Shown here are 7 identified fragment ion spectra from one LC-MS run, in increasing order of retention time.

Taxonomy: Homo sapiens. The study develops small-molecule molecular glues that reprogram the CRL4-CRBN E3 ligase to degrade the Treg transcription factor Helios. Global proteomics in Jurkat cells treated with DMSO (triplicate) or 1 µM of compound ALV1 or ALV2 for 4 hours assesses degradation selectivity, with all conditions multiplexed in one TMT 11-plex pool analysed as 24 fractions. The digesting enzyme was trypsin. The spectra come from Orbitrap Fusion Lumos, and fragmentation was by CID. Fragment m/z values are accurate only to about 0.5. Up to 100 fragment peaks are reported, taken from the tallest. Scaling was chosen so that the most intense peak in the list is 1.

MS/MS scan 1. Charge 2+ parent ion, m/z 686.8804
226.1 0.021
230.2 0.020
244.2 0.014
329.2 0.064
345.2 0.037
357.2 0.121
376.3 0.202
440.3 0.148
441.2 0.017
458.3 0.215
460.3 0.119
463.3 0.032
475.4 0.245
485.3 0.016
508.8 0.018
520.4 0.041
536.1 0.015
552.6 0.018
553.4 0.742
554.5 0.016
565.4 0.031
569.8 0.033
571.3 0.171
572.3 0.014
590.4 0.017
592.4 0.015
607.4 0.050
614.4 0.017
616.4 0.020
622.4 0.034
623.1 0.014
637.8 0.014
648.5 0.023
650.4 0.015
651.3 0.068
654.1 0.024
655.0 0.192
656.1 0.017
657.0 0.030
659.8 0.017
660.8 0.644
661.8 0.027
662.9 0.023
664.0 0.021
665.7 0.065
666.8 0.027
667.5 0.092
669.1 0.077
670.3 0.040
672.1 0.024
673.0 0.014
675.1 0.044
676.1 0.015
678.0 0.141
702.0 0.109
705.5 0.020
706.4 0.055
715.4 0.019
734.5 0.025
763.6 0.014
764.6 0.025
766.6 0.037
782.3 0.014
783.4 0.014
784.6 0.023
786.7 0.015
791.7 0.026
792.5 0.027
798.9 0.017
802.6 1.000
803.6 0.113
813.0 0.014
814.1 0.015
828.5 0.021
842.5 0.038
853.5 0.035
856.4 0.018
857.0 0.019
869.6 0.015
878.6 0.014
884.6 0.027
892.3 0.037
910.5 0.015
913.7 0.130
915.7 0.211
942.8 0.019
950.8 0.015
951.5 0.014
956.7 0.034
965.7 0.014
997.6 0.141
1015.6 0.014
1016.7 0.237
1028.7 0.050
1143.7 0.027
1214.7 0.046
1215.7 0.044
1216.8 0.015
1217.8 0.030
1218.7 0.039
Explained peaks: 376.3 (y1 +K[TMT6plex]) | 463.3 (y2 +S) | 520.4 (y3 +G) | 667.5 (y4 +F) | 766.6 (y5 +V) | 913.7 (y6 +F) | 1028.7 (y7 +D) | 345.2 (b1 +[TMT6plex]-D) | 460.3 (b2 +D) | 607.4 (b3 +F) | 706.4 (b4 +V) | 853.5 (b5 +F) | 997.6 (b7 +GS) | 678.0 (p-H2O++)
Rank 1: [TMT6plex]-DDFVFGSK[TMT6plex] (confidence 90%)
Precursor error: +1.6 ppm
Intensity explained: 16%
Protein: GPI ethanolamine phosphate transferase 2, catalytic subunit (PIGG, Q5H8A4)
Protein's organism: Homo sapiens

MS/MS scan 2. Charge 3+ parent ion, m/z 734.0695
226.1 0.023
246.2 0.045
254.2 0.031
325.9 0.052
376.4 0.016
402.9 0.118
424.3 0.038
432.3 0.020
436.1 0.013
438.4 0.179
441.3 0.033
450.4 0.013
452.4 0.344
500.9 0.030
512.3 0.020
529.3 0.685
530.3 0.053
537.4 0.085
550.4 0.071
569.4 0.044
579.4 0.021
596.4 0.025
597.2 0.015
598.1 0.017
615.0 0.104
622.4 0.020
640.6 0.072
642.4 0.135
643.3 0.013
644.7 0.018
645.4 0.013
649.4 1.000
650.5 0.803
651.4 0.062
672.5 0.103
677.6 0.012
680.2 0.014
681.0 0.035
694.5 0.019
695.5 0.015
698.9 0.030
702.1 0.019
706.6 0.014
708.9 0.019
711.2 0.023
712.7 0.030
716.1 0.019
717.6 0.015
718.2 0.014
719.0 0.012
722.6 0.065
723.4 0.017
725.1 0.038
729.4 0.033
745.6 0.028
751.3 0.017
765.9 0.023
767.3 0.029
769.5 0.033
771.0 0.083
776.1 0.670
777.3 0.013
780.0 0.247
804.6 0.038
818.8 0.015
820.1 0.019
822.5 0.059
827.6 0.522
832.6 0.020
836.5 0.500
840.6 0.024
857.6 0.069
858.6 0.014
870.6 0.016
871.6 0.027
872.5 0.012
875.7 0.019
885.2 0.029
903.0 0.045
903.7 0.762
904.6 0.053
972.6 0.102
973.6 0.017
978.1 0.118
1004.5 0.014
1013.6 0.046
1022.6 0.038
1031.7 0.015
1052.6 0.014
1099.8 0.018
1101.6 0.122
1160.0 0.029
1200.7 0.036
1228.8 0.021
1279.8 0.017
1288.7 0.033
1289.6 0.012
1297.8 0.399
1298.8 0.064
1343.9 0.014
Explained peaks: 246.2 (y2 +AR) | 529.3 (y5 +PGE) | 642.4 (y6 +L) | 729.4 (y7 +S) | 857.6 (y8 +Q) | 972.6 (y9 +D) | 1101.6 (y10 +E) | 1200.7 (y11 +V) | 1297.8 (y12 +P) | 649.4 (y12++) | 698.9 (y13++ +V) | 776.1 (y15++ +PG) | 424.3 (b2 +[TMT6plex]-GH) | 537.4 (b3 +L) | 325.9 (b4++ +L) | 804.6 (b6 +PG) | 402.9 (b6++) | 903.7 (b7 +V) | 452.4 (b7++) | 500.9 (b8++ +P) | 550.4 (b9++ +V) | 1228.8 (b10 +E) | 615.0 (b10++) | 672.5 (b11++ +D) | 780.0 (b13++ +QS) | 836.5 (b14++ +L) | 885.2 (b15++ +P) | 978.1 (b17++ +GE) | 1013.6 (b18++ +A) | 771.0 (b13-H2O++) | 827.6 (b14-H2O++) | 530.3 (y5 isotope) | 643.3 (y6 isotope) | 858.6 (y8 isotope) | 973.6 (y9 isotope) | 1298.8 (y12 isotope)
Rank 1: [TMT6plex]-GHLLPGVPVEDQSLPGEAR (confidence 99%)
Precursor error: +0.7 ppm
Intensity explained: 73%
Protein: Isoform 4 of Microtubule-associated protein 4 (MAP4, P27816-4)
Protein's organism: Homo sapiens

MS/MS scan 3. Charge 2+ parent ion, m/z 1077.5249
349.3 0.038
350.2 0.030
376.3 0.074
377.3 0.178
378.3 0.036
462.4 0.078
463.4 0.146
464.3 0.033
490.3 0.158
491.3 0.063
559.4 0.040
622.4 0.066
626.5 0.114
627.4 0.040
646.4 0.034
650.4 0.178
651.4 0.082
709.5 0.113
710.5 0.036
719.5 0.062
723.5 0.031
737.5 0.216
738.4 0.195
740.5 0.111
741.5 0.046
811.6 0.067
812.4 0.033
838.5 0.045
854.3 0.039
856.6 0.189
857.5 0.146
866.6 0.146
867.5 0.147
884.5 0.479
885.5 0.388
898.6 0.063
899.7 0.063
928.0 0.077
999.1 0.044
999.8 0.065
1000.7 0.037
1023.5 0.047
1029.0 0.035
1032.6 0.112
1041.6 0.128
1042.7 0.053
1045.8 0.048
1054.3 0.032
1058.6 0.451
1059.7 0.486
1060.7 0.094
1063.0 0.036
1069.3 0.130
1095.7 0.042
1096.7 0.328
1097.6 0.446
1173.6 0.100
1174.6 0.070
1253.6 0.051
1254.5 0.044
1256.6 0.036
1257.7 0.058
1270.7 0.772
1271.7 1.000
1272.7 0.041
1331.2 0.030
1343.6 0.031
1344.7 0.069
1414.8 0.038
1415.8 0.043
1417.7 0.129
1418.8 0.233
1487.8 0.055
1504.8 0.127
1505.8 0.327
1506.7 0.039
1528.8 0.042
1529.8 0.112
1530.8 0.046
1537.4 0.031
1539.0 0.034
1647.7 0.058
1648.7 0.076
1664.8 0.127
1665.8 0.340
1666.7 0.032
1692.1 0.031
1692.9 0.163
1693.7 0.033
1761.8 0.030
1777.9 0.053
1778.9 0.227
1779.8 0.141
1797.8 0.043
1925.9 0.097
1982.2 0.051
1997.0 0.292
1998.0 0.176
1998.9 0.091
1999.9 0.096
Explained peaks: 376.3 (y1 +K[TMT6plex]) | 463.4 (y2 +S) | 626.5 (y3 +Y) | 740.5 (y4 +N) | 811.6 (y5 +A) | 898.6 (y6 +S) | 1058.6 (y7 +C[Carbamidomethyl]) | 1173.6 (y8 +D) | 1270.7 (y9 +P) | 1417.7 (y10 +F) | 1504.8 (y11 +S) | 1664.8 (y12 +C[Carbamidomethyl]) | 1777.9 (y13 +I) | 377.3 (b1 +[TMT6plex]-F) | 490.3 (b2 +I) | 650.4 (b3 +C[Carbamidomethyl]) | 737.5 (b4 +S) | 884.5 (b5 +F) | 1096.7 (b7 +PD) | 1256.6 (b8 +C[Carbamidomethyl]) | 1343.6 (b9 +S) | 1414.8 (b10 +A) | 1528.8 (b11 +N) | 1778.9 (b13 +YS) | 723.5 (y4-NH3) | 1041.6 (y7-NH3) | 1253.6 (y9-NH3) | 1487.8 (y11-NH3) | 1647.7 (y12-NH3) | 719.5 (b4-H2O) | 866.6 (b5-H2O) | 867.5 (b5-NH3) | 1761.8 (b13-NH3) | 349.3 (a1) | 462.4 (a2) | 622.4 (a3) | 856.6 (a5) | 709.5 (y10++ or a4) | 378.3 (b1 isotope) | 464.3 (y2 isotope) | 491.3 (b2 isotope) | 627.4 (y3 isotope) | 651.4 (b3 isotope) | 741.5 (y4 isotope) | 812.4 (y5 isotope) | 1042.7 (y7-NH3 isotope) | 1174.6 (y8 isotope) | 1254.5 (y9-NH3 isotope) | 1779.8 (b13 isotope)
Rank 1: [TMT6plex]-FIC[Carbamidomethyl]SFPDC[Carbamidomethyl]SANYSK[TMT6plex] (confidence 99%)
Precursor error: +1.2 ppm
Intensity explained: 49%
Protein: Transcription factor IIIA (GTF3A, Q92664)
Protein's organism: Homo sapiens

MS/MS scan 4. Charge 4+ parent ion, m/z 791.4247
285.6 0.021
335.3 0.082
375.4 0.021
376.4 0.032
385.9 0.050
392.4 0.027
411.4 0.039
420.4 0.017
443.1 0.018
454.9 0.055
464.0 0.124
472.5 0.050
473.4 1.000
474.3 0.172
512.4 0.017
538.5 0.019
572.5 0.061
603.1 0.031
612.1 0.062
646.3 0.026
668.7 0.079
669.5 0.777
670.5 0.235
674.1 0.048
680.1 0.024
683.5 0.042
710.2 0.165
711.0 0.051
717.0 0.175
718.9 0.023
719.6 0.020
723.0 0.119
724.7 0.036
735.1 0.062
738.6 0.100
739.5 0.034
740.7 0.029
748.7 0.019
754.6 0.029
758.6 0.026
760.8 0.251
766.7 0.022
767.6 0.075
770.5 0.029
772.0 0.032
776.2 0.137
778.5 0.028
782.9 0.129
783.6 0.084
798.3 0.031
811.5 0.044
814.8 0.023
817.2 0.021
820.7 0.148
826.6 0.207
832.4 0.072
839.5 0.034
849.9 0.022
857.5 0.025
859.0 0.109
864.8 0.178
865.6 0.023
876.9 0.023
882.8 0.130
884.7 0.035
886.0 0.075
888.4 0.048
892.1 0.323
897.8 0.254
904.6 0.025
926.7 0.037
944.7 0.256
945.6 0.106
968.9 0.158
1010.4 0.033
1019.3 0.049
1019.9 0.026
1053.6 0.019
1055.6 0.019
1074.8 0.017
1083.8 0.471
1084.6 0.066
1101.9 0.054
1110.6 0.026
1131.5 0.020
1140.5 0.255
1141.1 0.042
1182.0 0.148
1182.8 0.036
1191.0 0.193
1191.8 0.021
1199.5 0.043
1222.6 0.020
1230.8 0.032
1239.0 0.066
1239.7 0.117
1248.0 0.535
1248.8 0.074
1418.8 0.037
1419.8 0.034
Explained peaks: 376.4 (y1 +K[TMT6plex]) | 572.5 (y3 +VP) | 669.5 (y4 +P) | 335.3 (y4++) | 783.6 (y5 +N) | 884.7 (y6 +T) | 897.8 (y23+++) | 683.5 (b5) | 770.5 (b6 +S) | 857.5 (b7 +S) | 944.7 (b8 +S) | 724.7 (b13++) | 1019.3 (b18++) | 1083.8 (b19++ +E) | 1140.5 (b20++ +I) | 1191.0 (b21++ +T) | 1248.0 (b22++ +N) | 839.5 (b7-H2O) | 473.4 (y2 or b3) | 968.9 (b17++ or y15-H2O++) | 670.5 (y4 isotope) | 945.6 (b8 isotope)
Rank 1: [TMT6plex]-GSVPLSSSPPATHFPDETEITNPVPK[TMT6plex] (confidence 99%)
Precursor error: +1.5 ppm
Intensity explained: 49%
Protein: DNA topoisomerase 2-alpha (TOP2A, P11388)
Protein's organism: Homo sapiens

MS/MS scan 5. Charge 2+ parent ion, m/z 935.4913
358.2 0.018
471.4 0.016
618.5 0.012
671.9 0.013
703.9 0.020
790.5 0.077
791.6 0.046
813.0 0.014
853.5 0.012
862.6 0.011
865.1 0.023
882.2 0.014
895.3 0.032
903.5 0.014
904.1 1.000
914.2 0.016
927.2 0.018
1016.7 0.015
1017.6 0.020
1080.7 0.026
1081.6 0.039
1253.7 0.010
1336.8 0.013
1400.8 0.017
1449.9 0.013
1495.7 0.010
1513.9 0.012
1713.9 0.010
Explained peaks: 1080.7 (y9) | 471.4 (b2 +[TMT6plex]-QI) | 618.5 (b3 +F) | 790.5 (b5 +GD) | 791.6 (b5 isotope)
Rank 1: [TMT6plex]-QIFGDQALM[Oxidation]RPTTF (confidence 90%)
Precursor error: +1.2 ppm
Intensity explained: 11%
Protein: Regulator of MON1-CCZ1 complex (RMC1, Q96DM3)
Protein's organism: Homo sapiens

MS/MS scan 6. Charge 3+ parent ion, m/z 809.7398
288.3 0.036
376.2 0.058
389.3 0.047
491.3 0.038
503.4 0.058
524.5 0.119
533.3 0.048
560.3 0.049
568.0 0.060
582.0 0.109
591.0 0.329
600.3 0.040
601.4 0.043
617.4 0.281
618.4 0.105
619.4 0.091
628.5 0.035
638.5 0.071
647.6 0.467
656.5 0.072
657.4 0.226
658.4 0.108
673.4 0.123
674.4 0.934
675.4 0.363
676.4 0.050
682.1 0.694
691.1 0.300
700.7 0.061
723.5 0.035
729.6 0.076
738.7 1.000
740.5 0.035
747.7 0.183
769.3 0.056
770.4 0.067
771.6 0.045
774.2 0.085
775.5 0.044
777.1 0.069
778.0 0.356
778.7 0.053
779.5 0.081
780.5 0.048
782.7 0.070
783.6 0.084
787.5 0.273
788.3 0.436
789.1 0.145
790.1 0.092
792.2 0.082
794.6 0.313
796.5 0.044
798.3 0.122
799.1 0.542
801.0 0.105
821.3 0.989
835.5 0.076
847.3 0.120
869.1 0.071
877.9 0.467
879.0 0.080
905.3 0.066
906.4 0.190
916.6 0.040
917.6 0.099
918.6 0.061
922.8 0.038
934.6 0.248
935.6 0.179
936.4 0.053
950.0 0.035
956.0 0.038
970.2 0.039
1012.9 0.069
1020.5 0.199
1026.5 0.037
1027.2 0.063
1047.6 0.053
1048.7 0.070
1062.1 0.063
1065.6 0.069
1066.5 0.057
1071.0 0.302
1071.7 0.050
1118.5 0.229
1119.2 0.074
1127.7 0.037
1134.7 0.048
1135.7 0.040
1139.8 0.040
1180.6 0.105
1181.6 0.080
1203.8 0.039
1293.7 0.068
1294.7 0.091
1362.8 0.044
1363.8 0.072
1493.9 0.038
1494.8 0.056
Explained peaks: 288.3 (y2 +IR) | 389.3 (y3 +T) | 503.4 (y4 +N) | 617.4 (y5 +N) | 674.4 (y6 +G) | 787.5 (y7 +L) | 934.6 (y8 +F) | 524.5 (y9++ +L) | 1134.7 (y10 +S) | 568.0 (y10++) | 1362.8 (y12 +DL) | 682.1 (y12++) | 560.3 (b3 +[TMT6plex]-SQD) | 835.5 (b5 +QM[Oxidation]) | 1065.6 (b7 +TE) | 1180.6 (b8 +D) | 591.0 (b8++) | 1293.7 (b9 +L) | 647.6 (b9++) | 691.1 (b10++ +S) | 1493.9 (b11 +L) | 747.7 (b11++) | 821.3 (b12++ +F) | 877.9 (b13++ +L) | 906.4 (b14++ +G) | 1071.0 (b17++ +NNT) | 600.3 (y5-NH3) | 656.5 (y6-H2O) | 657.4 (y6-NH3) | 770.4 (y7-NH3) | 916.6 (y8-H2O) | 917.6 (y8-NH3) | 738.7 (b11-H2O++) | 618.4 (y5 isotope) | 658.4 (y6-NH3 isotope) | 675.4 (y6 isotope) | 918.6 (y8-NH3 isotope) | 935.6 (y8 isotope) | 1066.5 (b7 isotope) | 1135.7 (y10 isotope) | 1181.6 (b8 isotope)
Rank 1: [TMT6plex]-SQDQM[Oxidation]TEDLSLFLGNNTIR (confidence 99%)
Precursor error: +1.0 ppm
Intensity explained: 62%
Protein: Zinc finger CCCH domain-containing protein 14 (ZC3H14, Q6PJT7)
Protein's organism: Homo sapiens

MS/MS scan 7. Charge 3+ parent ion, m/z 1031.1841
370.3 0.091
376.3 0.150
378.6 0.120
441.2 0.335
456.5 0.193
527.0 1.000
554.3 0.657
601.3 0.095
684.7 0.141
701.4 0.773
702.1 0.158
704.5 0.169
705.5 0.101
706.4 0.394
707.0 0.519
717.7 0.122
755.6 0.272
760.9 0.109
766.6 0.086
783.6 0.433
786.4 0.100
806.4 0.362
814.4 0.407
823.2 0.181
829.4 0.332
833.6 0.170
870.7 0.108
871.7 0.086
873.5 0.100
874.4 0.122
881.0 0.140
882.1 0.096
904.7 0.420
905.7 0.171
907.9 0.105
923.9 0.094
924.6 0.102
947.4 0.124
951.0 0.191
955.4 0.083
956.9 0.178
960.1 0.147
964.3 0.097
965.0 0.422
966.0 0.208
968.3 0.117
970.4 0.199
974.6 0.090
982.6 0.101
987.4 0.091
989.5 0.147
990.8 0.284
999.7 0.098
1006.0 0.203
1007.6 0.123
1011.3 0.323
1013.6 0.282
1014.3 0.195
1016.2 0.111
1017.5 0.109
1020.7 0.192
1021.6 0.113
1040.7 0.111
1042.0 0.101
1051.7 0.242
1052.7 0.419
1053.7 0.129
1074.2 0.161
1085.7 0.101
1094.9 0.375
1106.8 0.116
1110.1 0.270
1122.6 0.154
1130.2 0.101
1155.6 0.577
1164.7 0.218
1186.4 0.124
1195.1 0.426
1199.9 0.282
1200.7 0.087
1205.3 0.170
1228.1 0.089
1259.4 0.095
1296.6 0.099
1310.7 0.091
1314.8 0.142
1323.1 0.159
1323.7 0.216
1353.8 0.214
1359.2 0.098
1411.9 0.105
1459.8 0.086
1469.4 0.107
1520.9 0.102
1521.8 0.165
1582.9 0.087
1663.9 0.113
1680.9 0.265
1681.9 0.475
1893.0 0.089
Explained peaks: 376.3 (y1 +K[TMT6plex]) | 704.5 (y4 +EQA) | 833.6 (y5 +E) | 904.7 (y6 +A) | 1051.7 (y7 +F) | 1164.7 (y8 +L) | 1520.9 (y12) | 760.9 (y12++) | 1680.9 (y13 +C[Carbamidomethyl]) | 1893.0 (y15 +PD) | 947.4 (y15++) | 1020.7 (y16++ +F) | 1106.8 (y18++ +GD) | 1353.8 (y23++) | 684.7 (b4) | 783.6 (b5 +V) | 441.2 (b6++ +P) | 1052.7 (b8 +GD) | 527.0 (b8++) | 1199.9 (b9 +F) | 1296.6 (b10 +P) | 1411.9 (b11 +D) | 706.4 (b11++) | 786.4 (b12++ +C[Carbamidomethyl]) | 870.7 (b14++ +PA) | 1094.9 (b18++) | 1130.2 (b19++ +A) | 1259.4 (b21++ +EE) | 456.5 (b2-NH3) | 766.6 (b5-NH3) | 1085.7 (b18-H2O++) | 705.5 (y4 isotope) | 905.7 (y6 isotope) | 1053.7 (b8 isotope)
Rank 1: [TMT6plex]-RSPNVPGDFPDC[Carbamidomethyl]PAGMLFAEEQAK[TMT6plex] (confidence 99%)
Precursor error: -0.1 ppm
Intensity explained: 36%
Protein: Ribonucleases P/MRP protein subunit POP1 (POP1, Q99575)
Protein's organism: Homo sapiens